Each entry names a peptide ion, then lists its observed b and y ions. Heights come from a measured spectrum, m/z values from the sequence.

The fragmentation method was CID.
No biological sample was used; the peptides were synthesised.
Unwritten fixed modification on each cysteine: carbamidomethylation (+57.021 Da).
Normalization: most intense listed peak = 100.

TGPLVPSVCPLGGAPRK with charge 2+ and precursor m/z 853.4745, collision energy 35
256.129 1 b3
303.214 1 y2
369.213 4 b4
398.245 1 y8²⁺
400.267 1 y3
468.282 20 b5
471.304 1 y4
478.261 1 y9²⁺
527.795 1 y10²⁺
528.325 1 y5
565.334 1 b6
571.311 1 y11²⁺
585.347 1 y6
619.837 7 y12²⁺
652.366 1 b7
669.372 3 y13²⁺
698.431 1 y7
751.435 1 b8
774.440 7 y15²⁺
780.422 1 b16²⁺
795.484 5 y8
802.951 1 y16²⁺
911.466 1 b9
955.514 5 y9
1008.518 1 b10
1054.583 1 y10
1121.602 1 b11
1141.615 1 y11
1178.624 1 b12
1235.645 1 b13
1238.667 100 y12
1306.682 1 b14
1337.736 3 y13
1403.735 1 b15
1450.820 1 y14
1547.873 1 y15
1559.836 1 b16

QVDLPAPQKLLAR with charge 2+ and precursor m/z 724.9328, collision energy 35
228.134 2 b2
246.156 2 y2
343.161 13 b3
359.240 3 y3
364.742 1 y6²⁺
413.269 8 y7²⁺
448.787 2 y8²⁺
456.245 8 b4
472.324 4 y4
489.274 1 b9²⁺
497.314 22 y9²⁺
545.816 1 b10²⁺
553.856 50 y10²⁺
600.419 3 y5
602.358 2 b11²⁺
611.369 14 y11²⁺
624.335 4 b6
637.877 1 b12²⁺
660.904 10 y12²⁺
728.478 1 y6
825.531 27 y7
849.446 1 b8
896.568 8 y8
977.541 2 b9
993.620 100 y9
1090.625 1 b10
1106.704 10 y10
1203.710 1 b11
1221.731 12 y11
1274.747 2 b12
1320.800 1 y12

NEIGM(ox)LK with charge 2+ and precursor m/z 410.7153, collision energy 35
147.113 2 y1
244.093 45 b2
260.197 5 y2
289.173 1 y5²⁺
353.694 2 y6²⁺
357.177 27 b3
407.232 1 y3
414.198 1 b4
464.254 55 y4
561.234 4 b5
577.338 100 y5
674.318 3 b6
706.380 2 y6

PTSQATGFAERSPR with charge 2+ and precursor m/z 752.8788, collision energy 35
272.172 24 y2
286.140 5 b3
359.204 63 y3
414.198 15 b4
460.241 13 y8²⁺
485.235 17 b5
510.765 8 y9²⁺
515.305 94 y4
586.283 9 b6
610.313 23 y11²⁺
617.297 13 b12²⁺
643.305 10 b7
644.347 15 y5
653.829 20 y12²⁺
665.823 16 b13²⁺
704.352 69 y13²⁺
715.385 82 y6
790.373 17 b8
861.410 7 b9
862.453 7 y7
919.474 20 y8
990.453 27 b10
1020.522 16 y9
1091.559 12 y10
1146.554 47 b11
1219.618 6 y11
1233.586 20 b12
1306.650 4 y12
1330.639 100 b13
1407.698 1 y13

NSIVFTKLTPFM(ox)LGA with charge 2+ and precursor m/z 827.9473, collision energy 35
260.160 1 y3
315.166 4 b3
407.196 2 y4
414.235 3 b4
452.269 1 b8²⁺
497.276 2 y9²⁺
551.319 1 b10²⁺
554.264 2 y5
561.303 2 b5
621.334 1 y11²⁺
651.317 97 y6
662.351 4 b6
670.868 1 y12²⁺
698.371 8 b12²⁺
727.410 4 y13²⁺
752.365 19 y7
754.913 13 b13²⁺
770.926 4 y14²⁺
783.423 24 b14²⁺
790.446 5 b7
865.449 4 y8
903.530 16 b8
993.544 5 y9
1004.578 100 b9
1094.591 5 y10
1101.630 1 b10
1241.660 9 y11
1248.699 2 b11
1340.728 6 y12
1395.734 3 b12
1453.812 1 y13

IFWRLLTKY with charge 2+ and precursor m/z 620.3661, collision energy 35
182.081 4 y1
261.160 13 b2
302.174 1 b4²⁺
310.176 20 y2
319.200 1 y5²⁺
358.716 1 b5²⁺
397.250 1 y6²⁺
411.224 27 y3
415.258 1 b6²⁺
447.239 1 b3
465.782 3 b7²⁺
490.290 22 y7²⁺
524.308 5 y4
529.829 26 b8²⁺
563.824 32 y8²⁺
603.340 21 b4
637.392 4 y5
716.424 15 b5
793.493 9 y6
829.508 100 b6
930.556 84 b7
979.572 36 y7
1058.651 15 b8
1126.641 3 y8

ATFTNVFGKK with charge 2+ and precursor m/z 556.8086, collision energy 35
173.092 3 b2
275.208 3 y2
320.160 3 b3
332.229 9 y3
397.232 3 y7²⁺
421.208 3 b4
470.766 100 y8²⁺
479.298 18 y4
483.756 1 b9²⁺
521.290 35 y9²⁺
578.366 8 y5
634.320 5 b6
692.409 22 y6
781.388 3 b7
793.457 38 y7
838.409 2 b8
940.525 33 y8
966.504 5 b9
1041.573 1 y9

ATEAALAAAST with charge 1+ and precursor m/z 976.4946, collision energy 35
302.135 1 b3
349.172 1 y4
373.172 1 b4
420.209 1 y5
444.209 1 b5
533.293 1 y6
557.293 4 b6
604.330 1 y7
628.330 13 b7
675.367 1 y8
699.367 37 b8
770.404 100 b9
804.410 1 y9
857.436 72 b10
905.457 1 y10